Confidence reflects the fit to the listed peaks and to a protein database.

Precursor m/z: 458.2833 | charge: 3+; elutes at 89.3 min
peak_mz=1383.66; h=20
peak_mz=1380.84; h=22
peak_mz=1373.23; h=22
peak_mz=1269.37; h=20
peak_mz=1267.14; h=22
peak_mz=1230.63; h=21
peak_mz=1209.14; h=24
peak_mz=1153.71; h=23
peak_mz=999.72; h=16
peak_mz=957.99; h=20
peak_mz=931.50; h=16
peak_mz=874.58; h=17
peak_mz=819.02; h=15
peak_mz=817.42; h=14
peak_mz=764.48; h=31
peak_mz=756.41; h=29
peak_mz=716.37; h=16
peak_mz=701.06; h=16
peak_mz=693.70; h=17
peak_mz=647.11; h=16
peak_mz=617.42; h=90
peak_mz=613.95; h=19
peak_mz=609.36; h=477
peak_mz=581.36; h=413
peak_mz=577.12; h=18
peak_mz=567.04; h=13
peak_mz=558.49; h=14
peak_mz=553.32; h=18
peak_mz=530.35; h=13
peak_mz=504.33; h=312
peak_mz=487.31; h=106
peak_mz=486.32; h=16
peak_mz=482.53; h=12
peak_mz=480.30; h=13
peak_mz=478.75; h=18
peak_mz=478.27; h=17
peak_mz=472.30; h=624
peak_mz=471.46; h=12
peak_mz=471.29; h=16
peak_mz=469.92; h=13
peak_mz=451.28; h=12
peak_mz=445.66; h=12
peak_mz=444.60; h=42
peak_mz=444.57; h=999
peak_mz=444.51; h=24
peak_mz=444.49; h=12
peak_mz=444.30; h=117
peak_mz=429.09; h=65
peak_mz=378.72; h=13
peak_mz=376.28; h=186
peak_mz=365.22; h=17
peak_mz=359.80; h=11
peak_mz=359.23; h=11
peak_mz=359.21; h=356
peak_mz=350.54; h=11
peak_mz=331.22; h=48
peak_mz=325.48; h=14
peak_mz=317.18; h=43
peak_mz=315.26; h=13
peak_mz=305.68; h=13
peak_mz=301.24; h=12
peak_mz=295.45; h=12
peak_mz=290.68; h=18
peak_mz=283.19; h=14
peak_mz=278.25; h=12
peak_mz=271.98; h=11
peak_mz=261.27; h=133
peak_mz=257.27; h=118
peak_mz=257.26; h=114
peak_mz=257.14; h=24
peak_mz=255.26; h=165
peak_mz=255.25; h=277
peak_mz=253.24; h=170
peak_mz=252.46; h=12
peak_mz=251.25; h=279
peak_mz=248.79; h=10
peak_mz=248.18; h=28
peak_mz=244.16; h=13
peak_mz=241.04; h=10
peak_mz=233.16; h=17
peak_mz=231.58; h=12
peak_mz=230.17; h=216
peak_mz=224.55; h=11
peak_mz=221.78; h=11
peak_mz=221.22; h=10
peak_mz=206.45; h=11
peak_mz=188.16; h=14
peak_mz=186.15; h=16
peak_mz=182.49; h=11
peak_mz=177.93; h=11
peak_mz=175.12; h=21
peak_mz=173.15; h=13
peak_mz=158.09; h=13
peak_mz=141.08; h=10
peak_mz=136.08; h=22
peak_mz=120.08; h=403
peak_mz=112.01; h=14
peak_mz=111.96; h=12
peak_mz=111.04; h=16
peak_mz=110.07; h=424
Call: (+229.16)-ELHFIQK(+229.16)
Chance of being right: 99%
Other candidates: nothing close
Modifications: a TMT 6/10/11-plex tag on the N-terminus and a TMT 6/10/11-plex tag on K7; Matched intensity: 52%; Measured neutral mass: 1371.828 Da; Residues the ladder does not order: none
Matched peaks: 376.28 y(1), 504.33 y(2), 617.42 y(3), 764.48 y(4), 451.28 y(5)(2+), 359.21 b(1), 472.30 b(2), 609.36 b(3), 378.72 b(4)(2+), 486.32 y(2)-H2O, 487.31 y(2)-NH3, 244.16 y(2)-NH3(2+), 331.22 a(1), 444.30 a(2), 581.36 a(3), 110.07 immonium H, 120.08 immonium F, 230.17 cleaved tag

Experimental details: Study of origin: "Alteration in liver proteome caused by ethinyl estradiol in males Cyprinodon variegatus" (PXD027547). Species of origin: Cyprinodon variegatus. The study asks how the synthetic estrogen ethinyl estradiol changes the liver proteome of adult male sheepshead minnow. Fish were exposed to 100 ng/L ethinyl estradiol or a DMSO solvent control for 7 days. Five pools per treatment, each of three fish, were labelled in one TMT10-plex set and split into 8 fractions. Experimental condition: run type: fraction series; material: liver; sex: male; TMT mix: 5 ethinyl estradiol 100 ng/L pools and 5 solvent control (DMSO) pools; time: 7 days exposure. Proteins were digested with trypsin. Mass spectrometer: LTQ Orbitrap Elite.